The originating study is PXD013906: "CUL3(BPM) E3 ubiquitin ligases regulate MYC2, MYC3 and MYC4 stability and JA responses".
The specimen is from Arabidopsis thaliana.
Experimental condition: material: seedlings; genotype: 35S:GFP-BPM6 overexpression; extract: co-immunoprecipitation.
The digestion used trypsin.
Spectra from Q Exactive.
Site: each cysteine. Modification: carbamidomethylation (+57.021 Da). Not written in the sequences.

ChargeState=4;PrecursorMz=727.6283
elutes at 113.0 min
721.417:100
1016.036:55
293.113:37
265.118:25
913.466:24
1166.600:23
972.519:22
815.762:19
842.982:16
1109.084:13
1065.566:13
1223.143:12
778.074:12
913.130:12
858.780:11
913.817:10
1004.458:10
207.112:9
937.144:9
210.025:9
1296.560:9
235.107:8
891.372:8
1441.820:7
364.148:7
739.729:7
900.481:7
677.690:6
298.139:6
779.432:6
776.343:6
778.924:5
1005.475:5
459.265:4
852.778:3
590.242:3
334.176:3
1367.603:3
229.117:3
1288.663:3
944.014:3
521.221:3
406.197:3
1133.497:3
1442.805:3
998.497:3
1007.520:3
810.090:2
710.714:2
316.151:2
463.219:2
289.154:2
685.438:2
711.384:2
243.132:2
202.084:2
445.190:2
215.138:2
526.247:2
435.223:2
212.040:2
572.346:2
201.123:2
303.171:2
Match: VAYELDSVSGSDKDPNREFLLLQGVR (confidence 99%)
PTMs: none | Calculated monoisotopic mass: 2906.4774 Da
Explained peaks:
m/z 201.123: LD-CO internal
m/z 207.112: AY-CO internal
m/z 215.138: EL-CO internal
m/z 229.117: LD internal
m/z 235.107: AY internal
m/z 243.132: EL internal
m/z 265.118: YE-CO internal
m/z 293.113: YE internal
m/z 298.139: LDS-H2O internal
m/z 316.151: LDS internal
m/z 334.176: b(3)+
m/z 364.148: AYE internal
m/z 406.197: YEL internal
m/z 435.223: a(4)+
m/z 445.190: ELDS internal
m/z 459.265: y(4)+
m/z 463.219: b(4)+
m/z 521.221: YELD internal
m/z 572.346: y(5)+
m/z 677.690: y(18)+++
m/z 685.438: y(6)+
m/z 710.714: y(19)+++
m/z 721.417: y(12)++
m/z 739.729: y(20)+++
m/z 778.074: y(21)+++
m/z 778.924: y(13)++
m/z 779.432: y(13)++ 13C
m/z 815.762: y(22)+++
m/z 842.982: y(14)++
m/z 858.780: y(23)+++
m/z 900.481: y(15)++
m/z 913.130: y(24)+++
m/z 913.466: y(24)+++ 13C
m/z 944.014: y(16)++
m/z 972.519: y(17)++
m/z 1007.520: y(18)-NH3++
m/z 1016.036: y(18)++
m/z 1065.566: y(19)++
m/z 1109.084: y(20)++
m/z 1166.600: y(21)++
m/z 1223.143: y(22)++
m/z 1441.820: y(12)+